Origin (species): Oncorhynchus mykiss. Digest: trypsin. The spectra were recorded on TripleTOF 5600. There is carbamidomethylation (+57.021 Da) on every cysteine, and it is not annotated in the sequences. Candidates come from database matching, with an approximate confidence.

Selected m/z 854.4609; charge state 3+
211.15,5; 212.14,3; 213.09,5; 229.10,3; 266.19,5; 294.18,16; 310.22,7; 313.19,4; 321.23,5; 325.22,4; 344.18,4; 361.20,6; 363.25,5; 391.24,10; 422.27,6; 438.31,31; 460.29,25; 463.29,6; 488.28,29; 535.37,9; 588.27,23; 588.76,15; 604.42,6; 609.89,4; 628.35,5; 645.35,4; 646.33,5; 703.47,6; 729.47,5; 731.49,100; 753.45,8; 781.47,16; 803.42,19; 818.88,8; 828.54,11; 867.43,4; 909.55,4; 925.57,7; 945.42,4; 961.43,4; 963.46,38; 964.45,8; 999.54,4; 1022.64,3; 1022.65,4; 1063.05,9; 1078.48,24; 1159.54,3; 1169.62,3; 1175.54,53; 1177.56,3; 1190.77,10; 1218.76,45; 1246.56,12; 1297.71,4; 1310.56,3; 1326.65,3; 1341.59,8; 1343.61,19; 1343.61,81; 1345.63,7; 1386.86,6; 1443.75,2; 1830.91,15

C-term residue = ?
Arginine [R].

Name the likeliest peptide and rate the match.
KPIVPPVPPPPVPAPDCGTNAVWR - almost certain

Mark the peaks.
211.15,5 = b4-NH3++; 212.14,3 = unassigned; 213.09,5 = int PD; 229.10,3 = unassigned; 266.19,5 = unassigned; 294.18,16 = unassigned; 310.22,7 = unassigned; 313.19,4 = unassigned; 321.23,5 = b3-H2O+; 325.22,4 = unassigned; 344.18,4 = y2-NH3+; 361.20,6 = y2+; 363.25,5 = unassigned; 391.24,10 = int PPVP; 422.27,6 = unassigned; 438.31,31 = b4+; 460.29,25 = unassigned; 463.29,6 = b9++; 488.28,29 = unassigned; 535.37,9 = b5+; 588.27,23 = y10++; 588.76,15 = unassigned; 604.42,6 = unassigned; 609.89,4 = b12++; 628.35,5 = unassigned; 645.35,4 = y5+; 646.33,5 = unassigned; 703.47,6 = unassigned; 729.47,5 = unassigned; 731.49,100 = b7+; 753.45,8 = unassigned; 781.47,16 = unassigned; 803.42,19 = y7+; 818.88,8 = y15++; 828.54,11 = b8+; 867.43,4 = y16++; 909.55,4 = unassigned; 925.57,7 = b9+; 945.42,4 = y8-H2O+; 961.43,4 = unassigned; 963.46,38 = y8+; 964.45,8 = unassigned; 999.54,4 = unassigned; 1022.64,3 = b10+; 1022.65,4 = unassigned; 1063.05,9 = unassigned; 1078.48,24 = y9+; 1159.54,3 = unassigned; 1169.62,3 = unassigned; 1175.54,53 = y10+; 1177.56,3 = unassigned; 1190.77,10 = a12+; 1218.76,45 = b12+; 1246.56,12 = y11+; 1297.71,4 = unassigned; 1310.56,3 = unassigned; 1326.65,3 = unassigned; 1341.59,8 = unassigned; 1343.61,19 = unassigned; 1343.61,81 = y12+; 1345.63,7 = unassigned; 1386.86,6 = b14+; 1443.75,2 = unassigned; 1830.91,15 = y17+

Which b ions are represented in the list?
b4, b5, b7, b8, b9, b10, b12 and b14.

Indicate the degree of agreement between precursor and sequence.
Calculated m/z 854.4614 implies an error of -0.6 ppm.

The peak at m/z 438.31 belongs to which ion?
What appears at m/z 438.31 is b4+, namely the first 4 residues (KPIV), charge 1+.

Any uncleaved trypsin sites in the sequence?
None.